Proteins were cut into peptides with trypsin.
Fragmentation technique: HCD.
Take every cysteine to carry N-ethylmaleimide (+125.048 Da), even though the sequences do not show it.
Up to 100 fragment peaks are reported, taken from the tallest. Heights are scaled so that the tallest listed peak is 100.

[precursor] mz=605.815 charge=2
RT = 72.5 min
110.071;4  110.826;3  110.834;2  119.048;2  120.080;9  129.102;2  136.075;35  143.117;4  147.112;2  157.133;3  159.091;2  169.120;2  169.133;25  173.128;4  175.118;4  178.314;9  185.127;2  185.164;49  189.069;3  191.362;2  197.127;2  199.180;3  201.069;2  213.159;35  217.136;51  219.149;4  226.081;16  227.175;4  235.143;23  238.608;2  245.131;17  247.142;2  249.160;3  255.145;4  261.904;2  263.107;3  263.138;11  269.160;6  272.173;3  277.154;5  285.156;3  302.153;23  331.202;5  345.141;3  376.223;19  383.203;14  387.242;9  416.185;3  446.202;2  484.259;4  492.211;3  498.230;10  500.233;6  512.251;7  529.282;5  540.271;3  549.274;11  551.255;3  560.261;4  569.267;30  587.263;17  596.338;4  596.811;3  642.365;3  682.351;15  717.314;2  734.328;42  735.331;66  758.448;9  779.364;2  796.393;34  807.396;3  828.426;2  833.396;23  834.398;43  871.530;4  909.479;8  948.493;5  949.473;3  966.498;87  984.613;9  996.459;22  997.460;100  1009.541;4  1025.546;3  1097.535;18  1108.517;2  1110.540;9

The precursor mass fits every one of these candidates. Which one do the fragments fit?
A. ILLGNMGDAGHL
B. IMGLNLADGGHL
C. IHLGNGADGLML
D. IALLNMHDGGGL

It's B: IMGLNLADGGHL.

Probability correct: 99%
Peak identities: {"269.160": "y2", "383.203": "y4", "498.230": "y5", "569.267": "y6", "682.351": "y7", "796.393": "y8", "909.479": "y9", "966.498": "y10", "1097.535": "y11", "549.274": "y11²⁺", "245.131": "b2", "302.153": "b3", "529.282": "b5", "642.365": "b6", "828.426": "b8", "540.271": "b11²⁺", "551.255": "y6-H2O", "779.364": "y8-NH3", "948.493": "y10-H2O", "949.473": "y10-NH3", "512.251": "b5-NH3", "217.136": "a2", "596.811": "precursor-H2O²⁺", "285.156": "internal GLN", "110.071": "imm H"}